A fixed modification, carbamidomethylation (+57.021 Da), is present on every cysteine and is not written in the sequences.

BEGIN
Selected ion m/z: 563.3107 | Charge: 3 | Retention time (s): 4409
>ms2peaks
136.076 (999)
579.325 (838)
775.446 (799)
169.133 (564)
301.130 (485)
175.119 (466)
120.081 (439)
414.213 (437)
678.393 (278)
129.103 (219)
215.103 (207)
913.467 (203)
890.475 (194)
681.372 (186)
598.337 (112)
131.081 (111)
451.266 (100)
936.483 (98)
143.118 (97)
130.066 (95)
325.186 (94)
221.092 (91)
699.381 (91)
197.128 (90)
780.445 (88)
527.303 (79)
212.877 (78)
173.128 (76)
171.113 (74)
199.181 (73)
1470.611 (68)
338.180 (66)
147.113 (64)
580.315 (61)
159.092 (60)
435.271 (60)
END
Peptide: YHLLATVDPVQLYR, 99%
Order not fixed by the main ion series: Y1-H2
Interpreted peaks:
* 136.076 = imm(Y)
* 169.133 = internal-PV-CO
* 175.119 = y1
* 197.128 = internal-PV
* 215.103 = internal-VD
* 301.130 = b2
* 325.186 = internal-PVQ
* 338.180 = y2
* 414.213 = b3
* 435.271 = internal-HLLA
* 451.266 = y3
* 527.303 = b4
* 579.325 = y4
* 598.337 = b5
* 678.393 = y5
* 681.372 = b6-H2O
* 699.381 = b6
* 775.446 = y6
* 780.445 = b7-H2O
* 890.475 = y7
* 913.467 = b8

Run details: Taxonomy: Microbacterium sp. The sample: strain: HG3. Proteolytic enzyme: trypsin. The mass spectrometer used for acquisition was Q Exactive HF.